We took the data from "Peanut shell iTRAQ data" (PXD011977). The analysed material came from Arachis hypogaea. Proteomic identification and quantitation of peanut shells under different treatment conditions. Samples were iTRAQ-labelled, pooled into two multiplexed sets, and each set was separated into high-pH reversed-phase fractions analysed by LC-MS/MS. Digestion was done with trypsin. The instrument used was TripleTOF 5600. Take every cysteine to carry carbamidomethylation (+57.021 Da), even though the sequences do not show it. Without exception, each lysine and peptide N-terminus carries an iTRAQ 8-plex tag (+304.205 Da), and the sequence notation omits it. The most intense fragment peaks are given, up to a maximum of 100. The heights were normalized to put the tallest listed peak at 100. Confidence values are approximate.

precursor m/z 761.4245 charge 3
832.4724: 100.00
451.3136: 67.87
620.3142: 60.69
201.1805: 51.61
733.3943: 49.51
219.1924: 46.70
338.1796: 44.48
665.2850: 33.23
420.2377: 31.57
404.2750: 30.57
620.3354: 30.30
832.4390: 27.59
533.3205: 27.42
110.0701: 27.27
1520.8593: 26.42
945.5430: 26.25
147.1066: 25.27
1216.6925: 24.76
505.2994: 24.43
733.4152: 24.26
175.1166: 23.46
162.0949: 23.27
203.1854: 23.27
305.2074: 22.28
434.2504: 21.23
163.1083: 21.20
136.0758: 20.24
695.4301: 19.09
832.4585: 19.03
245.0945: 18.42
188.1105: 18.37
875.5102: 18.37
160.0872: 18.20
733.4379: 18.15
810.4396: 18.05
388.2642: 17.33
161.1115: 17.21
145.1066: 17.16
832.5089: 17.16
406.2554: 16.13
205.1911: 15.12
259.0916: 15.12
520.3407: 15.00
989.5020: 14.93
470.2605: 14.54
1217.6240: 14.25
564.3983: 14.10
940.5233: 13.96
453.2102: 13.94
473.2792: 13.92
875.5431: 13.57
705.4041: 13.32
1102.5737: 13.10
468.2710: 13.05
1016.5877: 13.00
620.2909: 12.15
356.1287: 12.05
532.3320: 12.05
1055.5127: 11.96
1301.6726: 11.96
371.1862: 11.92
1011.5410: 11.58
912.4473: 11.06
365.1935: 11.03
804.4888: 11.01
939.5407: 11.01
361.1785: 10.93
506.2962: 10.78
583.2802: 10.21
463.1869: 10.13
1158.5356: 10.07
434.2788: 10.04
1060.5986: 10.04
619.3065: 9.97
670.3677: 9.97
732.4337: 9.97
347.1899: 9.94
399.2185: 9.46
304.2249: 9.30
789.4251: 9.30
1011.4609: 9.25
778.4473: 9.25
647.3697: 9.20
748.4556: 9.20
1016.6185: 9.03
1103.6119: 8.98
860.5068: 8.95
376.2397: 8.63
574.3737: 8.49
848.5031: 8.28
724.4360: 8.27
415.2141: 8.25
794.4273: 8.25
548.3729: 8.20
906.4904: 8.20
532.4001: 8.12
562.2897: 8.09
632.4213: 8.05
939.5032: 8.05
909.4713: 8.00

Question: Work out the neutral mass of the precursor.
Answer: The value is 2281.252 Da, the product of (m/z − 1.00728) and 3.

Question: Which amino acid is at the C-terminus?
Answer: Lysine, written K.

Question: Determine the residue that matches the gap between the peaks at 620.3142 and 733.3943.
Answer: Difference 113.0801, in line with leucine or isoleucine (L/I) (residue mass 113.0841).

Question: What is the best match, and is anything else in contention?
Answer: EADIVIAAAGQPM(ox)MIK
Confidence: 95%

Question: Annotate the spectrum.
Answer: 305.2074 = whole tag, 399.2185 = internal ADIV, 406.2554 = a1, 434.2504 = b1, 451.3136 = y1, 470.2605 = y5(2+), 505.2994 = b2, 564.3983 = y2, 620.3142 = b3, 695.4301 = y3, 705.4041 = a4, 733.3943 = b4, 832.4724 = b5, 939.5407 = y5, 945.5430 = b6, 1016.5877 = b7, 1060.5986 = y7-CH4SO

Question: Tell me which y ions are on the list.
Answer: y1, y2, y3 and y5.

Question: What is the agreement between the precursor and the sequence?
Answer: Theoretical m/z 761.4285; mass error -5.2 ppm.

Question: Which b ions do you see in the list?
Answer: b1, b2, b3, b4, b5, b6 and b7.